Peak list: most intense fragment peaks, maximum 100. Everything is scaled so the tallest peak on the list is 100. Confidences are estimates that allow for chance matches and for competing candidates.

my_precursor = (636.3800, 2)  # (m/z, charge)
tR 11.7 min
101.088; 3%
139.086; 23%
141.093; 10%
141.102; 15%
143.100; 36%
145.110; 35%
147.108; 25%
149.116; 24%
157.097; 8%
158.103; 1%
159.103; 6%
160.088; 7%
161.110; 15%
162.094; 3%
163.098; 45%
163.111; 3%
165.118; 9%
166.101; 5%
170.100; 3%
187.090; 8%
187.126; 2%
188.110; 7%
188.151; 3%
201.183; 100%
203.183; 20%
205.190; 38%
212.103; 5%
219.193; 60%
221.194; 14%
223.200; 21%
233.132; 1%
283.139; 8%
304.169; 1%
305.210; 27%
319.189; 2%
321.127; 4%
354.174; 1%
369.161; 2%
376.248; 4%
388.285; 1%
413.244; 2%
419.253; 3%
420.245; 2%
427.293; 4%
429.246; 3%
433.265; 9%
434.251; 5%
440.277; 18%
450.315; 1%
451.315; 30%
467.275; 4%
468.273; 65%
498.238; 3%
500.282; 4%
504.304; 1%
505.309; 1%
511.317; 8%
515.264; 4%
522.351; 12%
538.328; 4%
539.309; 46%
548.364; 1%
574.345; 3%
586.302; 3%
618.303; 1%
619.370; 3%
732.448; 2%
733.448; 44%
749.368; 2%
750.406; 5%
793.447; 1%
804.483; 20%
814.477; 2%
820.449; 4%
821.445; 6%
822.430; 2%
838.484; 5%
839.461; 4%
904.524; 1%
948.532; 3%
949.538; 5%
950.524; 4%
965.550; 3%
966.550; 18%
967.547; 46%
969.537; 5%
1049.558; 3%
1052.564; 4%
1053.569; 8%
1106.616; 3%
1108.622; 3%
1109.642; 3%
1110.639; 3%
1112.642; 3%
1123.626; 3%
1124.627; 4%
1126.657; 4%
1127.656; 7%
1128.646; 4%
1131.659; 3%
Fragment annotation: y1 +K(itraq8) at 451.315, y2 +A at 522.351, y5 +GPG at 733.448, b1 +(itraq8)-A at 376.248, b2 +Y at 539.309, b5 +GPG at 750.406, b6 +A at 821.445, a2 at 511.317, a6 at 793.447, cleaved tag at 305.210
Leading candidate: (itraq8)-AYGPGAK(itraq8)
Probability: 80%
Neutral mass: 1270.745 Da

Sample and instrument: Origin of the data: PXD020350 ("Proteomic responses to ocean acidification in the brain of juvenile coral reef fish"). The biological material was derived from Acanthochromis polyacanthus. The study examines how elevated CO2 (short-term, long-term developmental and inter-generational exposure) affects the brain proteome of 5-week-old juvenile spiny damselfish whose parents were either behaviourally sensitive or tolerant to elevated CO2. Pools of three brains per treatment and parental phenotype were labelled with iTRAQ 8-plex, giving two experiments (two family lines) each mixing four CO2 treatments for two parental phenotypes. Whole brain proteins from AllPrep flow-through, acetone precipitated, urea lysis, trypsin digestion, Sep-Pak desalting, iTRAQ 8-plex labelling of pooled samples, SCX fractionation into 15 fractions, nanoLC-MS/MS on Q Exactive HF, positive mode, top-10 HCD, three technical replicates. The sample: material: whole brain; time: juvenile, 5 weeks old; extract: protein, tryptic peptides, SCX fractionated; mixed channels: control and elevated CO2 (short-term, long-term, inter-generational) for sensitive and tolerant parental phenotypes. Proteolytic enzyme: trypsin. The instrument was Q Exactive HF.